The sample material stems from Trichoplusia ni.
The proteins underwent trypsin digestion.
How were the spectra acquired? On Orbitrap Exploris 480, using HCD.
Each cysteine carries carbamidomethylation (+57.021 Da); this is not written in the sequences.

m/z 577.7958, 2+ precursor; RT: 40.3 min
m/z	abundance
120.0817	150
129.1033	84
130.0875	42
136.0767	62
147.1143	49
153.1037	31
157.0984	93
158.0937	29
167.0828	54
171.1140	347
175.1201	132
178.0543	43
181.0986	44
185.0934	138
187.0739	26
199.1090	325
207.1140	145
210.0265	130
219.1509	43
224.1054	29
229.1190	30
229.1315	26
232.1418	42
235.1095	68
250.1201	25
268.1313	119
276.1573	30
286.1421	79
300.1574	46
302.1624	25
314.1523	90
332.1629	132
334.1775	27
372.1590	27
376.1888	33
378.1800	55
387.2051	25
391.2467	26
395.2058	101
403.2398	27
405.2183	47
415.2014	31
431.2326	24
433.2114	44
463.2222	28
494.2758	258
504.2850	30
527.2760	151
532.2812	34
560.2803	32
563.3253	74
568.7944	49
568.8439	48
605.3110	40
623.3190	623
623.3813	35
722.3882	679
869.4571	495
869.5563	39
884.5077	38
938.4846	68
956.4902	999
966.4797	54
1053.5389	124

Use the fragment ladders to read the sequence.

The precursor appears at m/z 577.7958 with charge 2+; its neutral mass is 1153.577 Da.

y ions, from the C-terminus, starting at water plus a proton (19.018):
y1 175.1201: +156.1023 = R
y2 232.1418: +57.0217 = G
y3 395.2058: +163.0640 = Y
y4 494.2758: +99.0700 = V
y5 623.3190: +129.0432 = E
y6 722.3882: +99.0692 = V
y7 869.4571: +147.0689 = F
y8 956.4902: +87.0331 = S
y9 1053.5389: +97.0487 = P
Subtract the last y ion from the whole peptide (MH+): 101.05 = T

b ions read from the N-terminal end; the starting point is a proton (1.007):
b2 199.1090: +198.1017 = a gap that could be P + T
b3 286.1421: +87.0331 = S
b4 433.2114: +147.0693 = F
b5 532.2812: +99.0698 = V

Record: peptide TPSFVEVYGR, matched; mass 1153.577 Da, calculated.

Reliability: 99%
What each peak is:
y1+: 175.1201
y2+: 232.1418
y3+: 395.2058
y4+: 494.2758
y5+: 623.3190
y6+: 722.3882
y7+: 869.4571
y8+: 956.4902
y9+: 1053.5389
y9++: 527.2760
b2+: 199.1090
b3+: 286.1421
b4+: 433.2114
b5+: 532.2812
y1-NH3+: 158.0937
y3-NH3+: 378.1800
y5-H2O+: 605.3110
y8-H2O+: 938.4846
b2-H2O+: 181.0986
b3-H2O+: 268.1313
b4-H2O+: 415.2014
a2+: 171.1140
a4+: 405.2183
a5+: 504.2850
parent-H2O++: 568.7944
PS-CO internal: 157.0984
PS-H2O internal: 167.0828
PS internal: 185.0934
SF-CO internal: 207.1140
VE internal: 229.1190
SF internal: 235.1095
PSF-H2O internal: 314.1523
PSF internal: 332.1629
SFV internal: 334.1775
FVE internal: 376.1888
PSFV internal: 431.2326
SFVE internal: 463.2222
Imm-F: 120.0817
Imm-Y: 136.0767